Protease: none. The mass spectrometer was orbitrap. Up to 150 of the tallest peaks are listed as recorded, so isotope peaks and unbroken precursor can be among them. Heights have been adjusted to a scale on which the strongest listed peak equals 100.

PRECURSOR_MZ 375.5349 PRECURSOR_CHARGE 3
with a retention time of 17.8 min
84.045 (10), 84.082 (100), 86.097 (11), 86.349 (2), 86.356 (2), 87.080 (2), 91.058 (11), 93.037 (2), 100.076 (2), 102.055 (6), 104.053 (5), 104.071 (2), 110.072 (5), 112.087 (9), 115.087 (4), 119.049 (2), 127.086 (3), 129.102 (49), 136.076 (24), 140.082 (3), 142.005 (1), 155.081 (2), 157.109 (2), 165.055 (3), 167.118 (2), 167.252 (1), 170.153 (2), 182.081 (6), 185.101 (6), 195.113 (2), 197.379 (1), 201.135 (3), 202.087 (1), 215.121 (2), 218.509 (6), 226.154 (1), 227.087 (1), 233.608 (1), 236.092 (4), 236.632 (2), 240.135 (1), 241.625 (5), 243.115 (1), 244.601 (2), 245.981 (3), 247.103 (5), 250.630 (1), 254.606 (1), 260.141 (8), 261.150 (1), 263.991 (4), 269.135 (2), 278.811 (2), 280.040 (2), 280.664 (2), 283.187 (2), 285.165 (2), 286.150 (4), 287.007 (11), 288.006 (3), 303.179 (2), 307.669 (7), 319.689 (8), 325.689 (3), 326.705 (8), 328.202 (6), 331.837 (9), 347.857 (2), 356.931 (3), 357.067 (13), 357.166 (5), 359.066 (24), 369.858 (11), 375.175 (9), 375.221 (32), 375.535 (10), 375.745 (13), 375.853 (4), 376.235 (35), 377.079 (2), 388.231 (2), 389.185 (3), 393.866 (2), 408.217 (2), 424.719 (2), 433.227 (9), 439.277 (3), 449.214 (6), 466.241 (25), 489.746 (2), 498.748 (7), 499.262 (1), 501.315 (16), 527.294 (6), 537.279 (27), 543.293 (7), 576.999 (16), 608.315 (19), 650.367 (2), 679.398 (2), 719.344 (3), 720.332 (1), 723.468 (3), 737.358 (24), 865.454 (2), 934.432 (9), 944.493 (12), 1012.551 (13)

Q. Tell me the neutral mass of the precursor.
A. That works out to 1123.583 Da: (m/z − 1.00728) × 3.

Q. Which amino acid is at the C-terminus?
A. That is tyrosine (Y).

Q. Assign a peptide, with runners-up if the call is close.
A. KMKEAAQRY - very high, 99%

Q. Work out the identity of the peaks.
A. {"182.081": "y1 +Y", "466.241": "y3 +QR", "537.279": "y4 +A", "608.315": "y5 +A", "737.358": "y6 +E", "865.454": "y7 +K", "433.227": "y7++", "498.748": "y8++ +M", "260.141": "b2 +KM", "449.214": "y3-NH3", "719.344": "y6-H2O", "720.332": "y6-NH3", "424.719": "y7-NH3++", "489.746": "y8-H2O++", "243.115": "b2-NH3", "250.630": "b4-NH3++", "286.150": "b5-NH3++", "369.858": "precursor-NH3+++", "375.535": "precursor+++", "389.185": "internal-MKE", "84.045": "immonium E-H2O", "84.082": "immonium K-NH3", "102.055": "immonium E", "104.053": "immonium M", "112.087": "immonium R-NH3", "136.076": "immonium Y"}

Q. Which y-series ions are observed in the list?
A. y1, y3, y4, y5, y6, y7 and y8.

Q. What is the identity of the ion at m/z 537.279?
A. What appears at m/z 537.279 is y4, namely the last 4 residues (AQRY), charge 1+.

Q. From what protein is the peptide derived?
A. Protein TANC1 (TANC1, Q9C0D5), residues 1304 to 1312.

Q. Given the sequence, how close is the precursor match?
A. The calculated m/z comes out at 375.5342, for an error of +1.8 ppm.